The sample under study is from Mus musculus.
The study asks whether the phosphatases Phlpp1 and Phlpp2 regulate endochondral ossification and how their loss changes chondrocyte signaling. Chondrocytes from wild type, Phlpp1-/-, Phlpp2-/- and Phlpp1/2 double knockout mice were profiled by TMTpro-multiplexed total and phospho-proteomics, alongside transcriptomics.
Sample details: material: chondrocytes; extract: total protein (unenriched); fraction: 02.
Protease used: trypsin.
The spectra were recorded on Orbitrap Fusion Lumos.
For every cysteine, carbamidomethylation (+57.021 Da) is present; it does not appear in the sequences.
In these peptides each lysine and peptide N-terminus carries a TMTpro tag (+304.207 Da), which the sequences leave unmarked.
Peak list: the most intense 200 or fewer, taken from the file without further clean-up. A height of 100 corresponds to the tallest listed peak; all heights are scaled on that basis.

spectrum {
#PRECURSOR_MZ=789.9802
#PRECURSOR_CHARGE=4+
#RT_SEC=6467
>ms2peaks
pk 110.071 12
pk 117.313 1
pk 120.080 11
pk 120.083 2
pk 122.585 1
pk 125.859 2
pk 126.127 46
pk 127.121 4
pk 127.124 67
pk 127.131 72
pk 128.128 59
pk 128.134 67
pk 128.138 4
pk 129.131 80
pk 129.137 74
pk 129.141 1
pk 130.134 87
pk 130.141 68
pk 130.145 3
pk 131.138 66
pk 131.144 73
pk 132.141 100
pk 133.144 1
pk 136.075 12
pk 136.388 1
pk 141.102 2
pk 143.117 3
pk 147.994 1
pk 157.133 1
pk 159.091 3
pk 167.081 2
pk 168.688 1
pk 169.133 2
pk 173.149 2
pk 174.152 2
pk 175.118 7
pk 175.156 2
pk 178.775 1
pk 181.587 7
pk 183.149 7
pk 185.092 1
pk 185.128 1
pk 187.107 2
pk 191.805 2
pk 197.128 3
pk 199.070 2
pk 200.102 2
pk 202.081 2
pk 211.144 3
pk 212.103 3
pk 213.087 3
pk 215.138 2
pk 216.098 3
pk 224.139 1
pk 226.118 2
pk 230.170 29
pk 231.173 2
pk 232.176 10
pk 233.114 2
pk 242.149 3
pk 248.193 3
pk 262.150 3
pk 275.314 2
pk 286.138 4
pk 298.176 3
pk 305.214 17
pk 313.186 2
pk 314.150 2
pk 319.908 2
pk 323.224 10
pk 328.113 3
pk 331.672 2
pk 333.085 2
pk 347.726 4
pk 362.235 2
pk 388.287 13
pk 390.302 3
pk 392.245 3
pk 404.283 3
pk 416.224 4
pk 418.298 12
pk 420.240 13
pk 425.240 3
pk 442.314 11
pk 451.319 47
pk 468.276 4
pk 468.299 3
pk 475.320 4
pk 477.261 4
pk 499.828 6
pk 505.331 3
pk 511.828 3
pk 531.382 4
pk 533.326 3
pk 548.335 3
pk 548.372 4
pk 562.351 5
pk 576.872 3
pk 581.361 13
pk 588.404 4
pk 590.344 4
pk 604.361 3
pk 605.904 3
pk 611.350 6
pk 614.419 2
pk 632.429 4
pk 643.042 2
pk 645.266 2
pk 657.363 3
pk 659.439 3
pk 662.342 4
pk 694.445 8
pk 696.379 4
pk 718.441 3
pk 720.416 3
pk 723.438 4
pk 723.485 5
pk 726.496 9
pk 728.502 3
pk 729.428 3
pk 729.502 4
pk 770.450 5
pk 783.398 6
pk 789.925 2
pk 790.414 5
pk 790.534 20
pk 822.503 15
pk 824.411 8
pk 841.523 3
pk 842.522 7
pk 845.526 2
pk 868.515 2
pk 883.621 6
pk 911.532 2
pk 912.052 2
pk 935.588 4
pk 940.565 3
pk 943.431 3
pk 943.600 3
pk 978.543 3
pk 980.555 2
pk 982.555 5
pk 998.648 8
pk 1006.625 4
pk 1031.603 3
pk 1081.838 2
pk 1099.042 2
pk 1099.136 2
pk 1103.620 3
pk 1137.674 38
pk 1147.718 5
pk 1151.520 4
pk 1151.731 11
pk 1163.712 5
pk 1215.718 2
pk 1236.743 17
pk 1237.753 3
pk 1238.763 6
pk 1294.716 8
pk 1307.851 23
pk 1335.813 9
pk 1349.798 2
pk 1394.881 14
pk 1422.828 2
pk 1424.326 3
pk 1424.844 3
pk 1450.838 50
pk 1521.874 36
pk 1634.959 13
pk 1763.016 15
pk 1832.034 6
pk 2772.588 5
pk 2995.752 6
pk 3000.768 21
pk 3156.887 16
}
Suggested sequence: DGLKDVVDALQSPLVDKK - near certain
Mods: only the fixed ones | Monoisotopic mass: 3155.8912 Da | Precursor mass error: +0.2 ppm | Matched intensity: 71% | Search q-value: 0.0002 | Source protein: Acyl-coenzyme A thioesterase 1 (Acot1, O55137) | Protein positions: 287-304 | Protein's organism: Mus musculus | Precursor neutral mass: 3155.892 Da | Residues the ladder does not order: L14-V15
Interpreted peaks: 132.141 tag reporter; 130.134 tag reporter; 129.131 tag reporter; 129.137 tag reporter; 131.144 tag reporter; 127.131 tag reporter; 130.141 tag reporter; 127.124 tag reporter; 128.134 tag reporter; 131.138 tag reporter; 128.128 tag reporter; 1450.838 b8; 451.319 y1; 126.127 tag reporter; 1137.674 b5; 1521.874 b9; 1307.851 y6; 305.214 cleaved tag; 1236.743 b6; 3156.887 precursor; 1763.016 b11; 1394.881 y7; 420.240 b1; 1634.959 b10; 442.314 y2^2; 1335.813 b7; 998.648 y3; 183.149 int PL-CO; 883.621 y2; 1832.034 b12-H2O; 499.828 y3^2; 562.351 a3; 127.121 tag reporter; 128.138 tag reporter; 286.138 int VDA; 590.344 b3; 477.261 b2; 425.240 int PLVD; 242.149 int LQ; 1237.753 b6 13C; 298.176 int SPL; 718.441 int GLKD; 216.098 int QS; 511.828 b4^2; 605.904 y5^2; 392.245 a1; 548.335 int KD; 211.144 int PL; 130.145 tag reporter; 167.081 int SP-H2O; 313.186 int ALQ; 845.526 y10-NH3^2; 185.128 int AL; 185.092 int SP; 133.144 tag reporter; 129.141 tag reporter; 157.133 int AL-CO